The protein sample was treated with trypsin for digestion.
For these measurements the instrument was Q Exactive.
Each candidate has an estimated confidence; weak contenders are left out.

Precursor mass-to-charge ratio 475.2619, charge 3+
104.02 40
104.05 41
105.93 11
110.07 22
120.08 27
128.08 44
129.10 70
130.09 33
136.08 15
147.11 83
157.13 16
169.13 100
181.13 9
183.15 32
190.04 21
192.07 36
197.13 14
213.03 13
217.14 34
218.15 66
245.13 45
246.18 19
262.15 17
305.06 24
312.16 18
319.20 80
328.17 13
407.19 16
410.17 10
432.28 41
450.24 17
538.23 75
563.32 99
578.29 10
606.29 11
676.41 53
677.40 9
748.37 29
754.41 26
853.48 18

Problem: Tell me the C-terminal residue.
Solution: K (lysine).

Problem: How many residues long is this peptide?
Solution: 12 residues in total.

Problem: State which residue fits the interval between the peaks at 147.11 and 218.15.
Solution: Observed 71.04, residue mass 71.04, matched to alanine (A).

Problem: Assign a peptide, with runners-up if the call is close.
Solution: KYDMPIIMLTAK (99%)

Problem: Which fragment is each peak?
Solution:
* 147.11 = y1
* 218.15 = y2
* 319.20 = y3
* 432.28 = y4
* 563.32 = y5
* 676.41 = y6
* 407.19 = b3
* 538.23 = b4
* 748.37 = b6
* 129.10 = y1-H2O
* 130.09 = y1-NH3
* 217.14 = internal IM-CO
* 245.13 = internal IM
* 104.05 = imm M
* 136.08 = imm Y

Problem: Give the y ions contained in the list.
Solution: y1, y2, y3, y4, y5 and y6.

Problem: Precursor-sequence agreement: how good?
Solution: m/z (calc) = 475.2611; error = +1.7 ppm.